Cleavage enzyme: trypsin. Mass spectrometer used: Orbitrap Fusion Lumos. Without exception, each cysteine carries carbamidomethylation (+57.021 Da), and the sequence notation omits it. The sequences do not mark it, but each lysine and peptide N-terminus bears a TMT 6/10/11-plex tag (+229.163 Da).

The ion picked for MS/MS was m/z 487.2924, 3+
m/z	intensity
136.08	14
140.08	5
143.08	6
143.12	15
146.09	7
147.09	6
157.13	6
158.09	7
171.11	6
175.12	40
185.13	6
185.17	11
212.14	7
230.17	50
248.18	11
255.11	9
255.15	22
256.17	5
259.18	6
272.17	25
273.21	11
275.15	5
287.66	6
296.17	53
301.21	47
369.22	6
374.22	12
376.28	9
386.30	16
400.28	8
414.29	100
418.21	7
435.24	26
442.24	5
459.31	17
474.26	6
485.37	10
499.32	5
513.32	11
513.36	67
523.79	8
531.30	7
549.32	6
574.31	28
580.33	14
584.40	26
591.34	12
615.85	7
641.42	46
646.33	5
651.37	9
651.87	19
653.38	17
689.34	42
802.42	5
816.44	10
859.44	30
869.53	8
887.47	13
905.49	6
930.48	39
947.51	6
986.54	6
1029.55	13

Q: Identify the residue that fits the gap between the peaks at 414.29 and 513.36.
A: A gap of 99.07 fits valine (V), residue mass 99.07.

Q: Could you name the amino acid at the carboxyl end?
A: Arginine (R)

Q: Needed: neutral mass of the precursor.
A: It comes to 1458.855 Da, via (m/z − 1.00728) × 3.

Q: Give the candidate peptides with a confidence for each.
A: ALVAGIDRYPR
Confidence: 99%
Close rivals: none close

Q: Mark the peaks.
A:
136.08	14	imm Y
140.08	5	unassigned
143.08	6	unassigned
143.12	15	internal VA-28
146.09	7	unassigned
147.09	6	unassigned
157.13	6	unassigned
158.09	7	y1-17
171.11	6	internal VA
175.12	40	y1
185.13	6	unassigned
185.17	11	unassigned
212.14	7	unassigned
230.17	50	intact tag
248.18	11	unassigned
255.11	9	unassigned
255.15	22	y2-17
256.17	5	unassigned
259.18	6	unassigned
272.17	25	y2
273.21	11	a1
275.15	5	unassigned
287.66	6	y4-17^2+
296.17	53	y4^2+
301.21	47	b1
369.22	6	unassigned
374.22	12	unassigned
376.28	9	unassigned
386.30	16	a2
400.28	8	unassigned
414.29	100	b2
418.21	7	y3-17
435.24	26	y3
442.24	5	internal GIDR
459.31	17	unassigned
474.26	6	y8^2+
485.37	10	a3
499.32	5	unassigned
513.32	11	b8^2+
513.36	67	b3
523.79	8	y9^2+
531.30	7	unassigned
549.32	6	unassigned
574.31	28	y4-17
580.33	14	y10^2+
584.40	26	b4
591.34	12	y4
615.85	7	unassigned
641.42	46	b5
646.33	5	unassigned
651.37	9	unassigned
651.87	19	unassigned
653.38	17	unassigned
689.34	42	y5-17
802.42	5	y6-17
816.44	10	unassigned
859.44	30	y7-17
869.53	8	b7
887.47	13	unassigned
905.49	6	unassigned
930.48	39	y8-17
947.51	6	y8
986.54	6	unassigned
1029.55	13	y9-17

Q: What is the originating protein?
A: Large ribosomal subunit protein eL27 (Rpl27, P61358), residues 41 to 51.

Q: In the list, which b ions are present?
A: b1, b2, b3, b4, b5, b7 and b8.

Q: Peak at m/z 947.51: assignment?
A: m/z 947.51 is assigned as y8, that is, the last 8 residues (AGIDRYPR), charge 1+.

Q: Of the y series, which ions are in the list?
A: y1, y2, y3, y4, y8, y9 and y10.